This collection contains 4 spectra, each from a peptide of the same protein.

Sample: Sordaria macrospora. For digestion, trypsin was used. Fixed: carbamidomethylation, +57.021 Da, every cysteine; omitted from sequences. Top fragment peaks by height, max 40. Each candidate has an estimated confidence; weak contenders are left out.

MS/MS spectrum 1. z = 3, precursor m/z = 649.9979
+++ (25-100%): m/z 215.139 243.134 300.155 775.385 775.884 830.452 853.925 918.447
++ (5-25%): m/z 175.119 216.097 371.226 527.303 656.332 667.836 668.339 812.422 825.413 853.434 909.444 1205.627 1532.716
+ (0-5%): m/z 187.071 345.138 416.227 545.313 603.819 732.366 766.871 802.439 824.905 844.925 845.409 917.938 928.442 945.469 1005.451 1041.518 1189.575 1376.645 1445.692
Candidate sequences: {"IEGVSQEFLDGLDRVDR": "99%"}
Peak assignments: 175.12 [y_1] | 187.07 [internal EG] | 215.14 [a_2] | 216.10 [internal SQ] | 243.13 [b_2] | 300.16 [b_3] | 345.14 [internal SQE] | 527.30 [y_4-H2O] | 545.31 [y_4] | 667.84 [y_11^2] | 766.87 [y_13-NH3^2] | 775.39 [y_13^2] | 812.42 [y_7-H2O] | 824.91 [y_14^2] | 830.45 [y_7] | 844.93 [y_15-NH3^2] | 853.43 [y_15^2] | 909.44 [y_16-NH3^2] | 917.94 [y_16^2] | 928.44 [y_8-NH3] | 945.47 [y_8] | 1041.52 [y_9-NH3] | 1205.63 [y_10] | 1445.69 [y_12-NH3] | 1532.72 [y_13-NH3]

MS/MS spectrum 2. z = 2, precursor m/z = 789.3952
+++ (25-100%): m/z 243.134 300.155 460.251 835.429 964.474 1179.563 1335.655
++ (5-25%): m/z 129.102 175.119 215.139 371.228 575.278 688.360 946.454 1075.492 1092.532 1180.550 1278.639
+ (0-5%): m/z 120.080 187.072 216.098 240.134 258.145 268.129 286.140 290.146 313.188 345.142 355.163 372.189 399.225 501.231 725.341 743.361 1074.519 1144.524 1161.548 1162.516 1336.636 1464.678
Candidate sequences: {"IEGVSQEFLDGLDR": "99%"}
Peak assignments: 120.08 [imm F] | 175.12 [y_1] | 187.07 [internal EG] | 215.14 [a_2] | 216.10 [internal SQ] | 243.13 [b_2] | 268.13 [internal EGV-H2O] | 286.14 [internal EGV] | 290.15 [y_2] | 300.16 [b_3] | 345.14 [internal SQE] | 371.23 [a_4] | 372.19 [internal GVSQ] | 399.23 [b_4] | 460.25 [y_4] | 575.28 [y_5] | 688.36 [y_6] | 725.34 [b_7-H2O] | 743.36 [b_7] | 835.43 [y_7] | 946.45 [y_8-H2O] | 964.47 [y_8] | 1074.52 [y_9-H2O] | 1092.53 [y_9] | 1161.55 [y_10-H2O] | 1179.56 [y_10] | 1278.64 [y_11] | 1335.66 [y_12]

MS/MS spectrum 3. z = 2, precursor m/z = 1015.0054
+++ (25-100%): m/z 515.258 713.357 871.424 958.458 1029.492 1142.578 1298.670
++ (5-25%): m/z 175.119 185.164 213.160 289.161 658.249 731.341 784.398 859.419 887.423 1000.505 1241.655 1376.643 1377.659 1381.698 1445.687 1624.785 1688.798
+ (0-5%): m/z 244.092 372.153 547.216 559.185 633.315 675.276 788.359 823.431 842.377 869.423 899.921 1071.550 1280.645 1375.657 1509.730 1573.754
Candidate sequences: {"LVQDQM(ox)GVLASSAPTPENR": "99%"}
Peak assignments: 175.12 [y_1] | 185.16 [a_2] | 213.16 [b_2] | 244.09 [internal QD] | 289.16 [y_2] | 372.15 [internal QDQ] | 515.26 [y_4] | 713.36 [y_6] | 731.34 [b_6] | 784.40 [y_7] | 788.36 [b_7] | 823.43 [b_8-CH4SO] | 869.42 [b_8-H2O] | 871.42 [y_8] | 887.42 [b_8] | 899.92 [y_17-H2O^2] | 958.46 [y_9] | 1000.51 [b_9] | 1029.49 [y_10] | 1071.55 [b_10] | 1142.58 [y_11] | 1241.66 [y_12] | 1280.65 [y_13-H2O] | 1298.67 [y_13] | 1381.70 [y_14-CH4SO] | 1445.69 [y_14] | 1573.75 [y_15] | 1624.79 [y_16-CH4SO] | 1688.80 [y_16]

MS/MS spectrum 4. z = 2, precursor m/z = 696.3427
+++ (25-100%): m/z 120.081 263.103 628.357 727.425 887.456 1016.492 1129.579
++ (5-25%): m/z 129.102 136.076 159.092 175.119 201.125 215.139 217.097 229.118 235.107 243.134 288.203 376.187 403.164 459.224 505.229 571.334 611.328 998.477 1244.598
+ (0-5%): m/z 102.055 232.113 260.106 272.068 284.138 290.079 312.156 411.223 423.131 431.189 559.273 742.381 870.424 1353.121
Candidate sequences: {"FDLECVGPWLR": "99%"}
Peak assignments: 102.06 [imm E] | 120.08 [imm F] | 159.09 [imm W] | 175.12 [y_1] | 201.13 [internal DL-CO] | 215.14 [internal LE-CO] | 229.12 [internal DL] | 232.11 [internal CV-CO] | 235.11 [a_2] | 243.13 [internal LE] | 260.11 [internal CV] | 263.10 [b_2] | 272.07 [internal EC-H2O] | 284.14 [internal PW] | 288.20 [y_2] | 290.08 [internal EC] | 376.19 [b_3] | 403.16 [internal LEC] | 505.23 [b_4] | 571.33 [y_4] | 611.33 [y_5-NH3] | 628.36 [y_5] | 727.43 [y_6] | 870.42 [y_7-NH3] | 887.46 [y_7] | 998.48 [y_8-H2O] | 1016.49 [y_8] | 1129.58 [y_9] | 1244.60 [y_10]

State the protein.
RING-type domain-containing protein (SMACR_03886, A0A8S8ZMA0).

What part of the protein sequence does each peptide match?
LVQDQMGVLASSAPTPENR (67-85), IEGVSQEFLDGLDR (106-119), IEGVSQEFLDGLDRVDR (106-122), FDLECVGPWLR (157-167).

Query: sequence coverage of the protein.
The peptides include 47 of the 205 residues of the protein (23%).